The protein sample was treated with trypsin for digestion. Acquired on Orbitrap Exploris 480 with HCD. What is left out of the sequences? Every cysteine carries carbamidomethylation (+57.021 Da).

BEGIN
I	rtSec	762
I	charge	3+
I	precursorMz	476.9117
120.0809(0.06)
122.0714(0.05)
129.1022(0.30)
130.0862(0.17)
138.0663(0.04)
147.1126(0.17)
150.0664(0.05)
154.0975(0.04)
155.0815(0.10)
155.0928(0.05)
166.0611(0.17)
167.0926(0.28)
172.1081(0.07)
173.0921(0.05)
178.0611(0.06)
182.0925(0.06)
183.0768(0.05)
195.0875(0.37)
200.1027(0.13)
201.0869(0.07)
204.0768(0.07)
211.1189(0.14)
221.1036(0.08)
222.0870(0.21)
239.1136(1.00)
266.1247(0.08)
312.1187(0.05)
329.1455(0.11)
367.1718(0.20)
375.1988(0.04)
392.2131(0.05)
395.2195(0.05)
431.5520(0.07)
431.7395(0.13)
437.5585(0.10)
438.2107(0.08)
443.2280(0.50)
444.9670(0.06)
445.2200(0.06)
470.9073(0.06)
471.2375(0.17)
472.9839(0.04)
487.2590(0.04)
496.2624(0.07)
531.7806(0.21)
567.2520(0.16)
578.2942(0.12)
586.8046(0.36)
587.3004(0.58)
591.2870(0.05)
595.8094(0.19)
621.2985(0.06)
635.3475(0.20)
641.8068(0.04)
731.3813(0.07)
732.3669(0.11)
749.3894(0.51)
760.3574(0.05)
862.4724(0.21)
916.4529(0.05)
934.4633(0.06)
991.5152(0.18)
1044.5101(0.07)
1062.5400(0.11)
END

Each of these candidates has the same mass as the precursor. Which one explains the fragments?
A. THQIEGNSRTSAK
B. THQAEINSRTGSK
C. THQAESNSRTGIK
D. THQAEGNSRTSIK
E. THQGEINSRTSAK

B
How many b and y ions does each candidate match? 7 for A, 16 for B, 13 for C, 13 for D and 7 for E.

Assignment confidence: confident, 99%
Labelled peaks: 239.11 b2 | 587.30 y11-NH3 2+ | 749.39 y7 | 443.23 y12 3+ | 586.80 y11-H2O 2+ | 129.10 y1-H2O | 531.78 y10 2+ | 862.47 y8 | 367.17 b3 | 635.35 y6 | 595.81 y11 2+ | 991.52 y9 | 471.24 precursor-NH3 3+ | 130.09 y1-NH3 | 147.11 y1 | 567.25 b5 | 211.12 a2 | 200.10 internal QA | 431.74 y8 2+ | 732.37 y7-NH3 | 329.15 internal QAE | 438.21 b4 | 221.10 b2-H2O | 266.12 internal HQ | 731.38 y7-H2O | 172.11 internal QA-CO | 201.09 internal AE | 496.26 y9 2+ | 470.91 precursor-H2O 3+ | 173.09 internal AE-CO | 183.08 internal AE-H2O | 392.21 y4 | 487.26 y9-H2O 2+ | 641.81 b12 2+ | 375.20 y7 2+